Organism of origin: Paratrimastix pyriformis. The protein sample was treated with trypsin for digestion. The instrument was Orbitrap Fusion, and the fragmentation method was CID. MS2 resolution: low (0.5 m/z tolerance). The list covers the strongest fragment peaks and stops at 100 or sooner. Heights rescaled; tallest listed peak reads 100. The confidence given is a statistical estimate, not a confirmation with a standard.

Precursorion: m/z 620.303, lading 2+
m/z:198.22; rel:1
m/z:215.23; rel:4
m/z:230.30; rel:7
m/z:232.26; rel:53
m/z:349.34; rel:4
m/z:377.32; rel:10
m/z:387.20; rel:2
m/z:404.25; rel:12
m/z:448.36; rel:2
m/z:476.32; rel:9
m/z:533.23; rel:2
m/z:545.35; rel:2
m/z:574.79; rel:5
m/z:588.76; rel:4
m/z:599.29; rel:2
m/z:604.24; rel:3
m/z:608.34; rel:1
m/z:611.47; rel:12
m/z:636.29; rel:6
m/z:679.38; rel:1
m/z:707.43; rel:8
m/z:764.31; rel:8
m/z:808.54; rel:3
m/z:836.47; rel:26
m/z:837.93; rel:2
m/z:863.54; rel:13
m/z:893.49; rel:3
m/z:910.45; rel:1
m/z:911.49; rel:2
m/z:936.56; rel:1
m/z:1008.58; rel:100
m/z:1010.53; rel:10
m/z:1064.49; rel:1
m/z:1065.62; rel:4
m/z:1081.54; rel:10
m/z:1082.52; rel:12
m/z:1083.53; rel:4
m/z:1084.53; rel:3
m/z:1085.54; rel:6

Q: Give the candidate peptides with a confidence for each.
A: [TMT6plex]-FVC[Carbamidomethyl]AEGDGR
ID confidence: 99%

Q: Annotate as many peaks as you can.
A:
ion	m/z
y2-NH3	215.23
y2	232.26
a1	349.34
b1	377.32
y4	404.25
a2	448.36
b2	476.32
y6	604.24
p-H2O++	611.47
b3	636.29
b4	707.43
y7	764.31
a5	808.54
b5	836.47
y8	863.54
b6	893.49
b7	1008.58
b8	1065.62

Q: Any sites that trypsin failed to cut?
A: Zero missed sites.

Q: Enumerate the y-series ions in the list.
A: y2, y4, y6, y7 and y8.